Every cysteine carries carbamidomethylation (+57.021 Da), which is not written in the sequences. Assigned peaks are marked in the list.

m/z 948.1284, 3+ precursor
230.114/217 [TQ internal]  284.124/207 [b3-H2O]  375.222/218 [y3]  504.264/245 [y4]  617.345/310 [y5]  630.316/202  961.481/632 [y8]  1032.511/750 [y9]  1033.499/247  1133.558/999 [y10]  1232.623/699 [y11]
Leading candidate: ATEFENAAESFATQLVTAEQSIEDLK (90%)
Modifications: none
Intensity explained: 90%
Bond coverage: 7 of 25
Source protein: Phage shock protein A (RAM_32210, A0A9R0P280)
Residues: 95-120
Protein's organism: Amycolatopsis mediterranei
Order not fixed by the main ion series: A1-L15, E19-S21, D24-K26

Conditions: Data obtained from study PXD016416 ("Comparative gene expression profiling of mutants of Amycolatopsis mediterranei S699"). The sample was sourced from Amycolatopsis mediterranei S699. Conditions of this sample: material: cells. Digestion of the proteins employed trypsin. The experiment used Q Exactive as its mass spectrometer.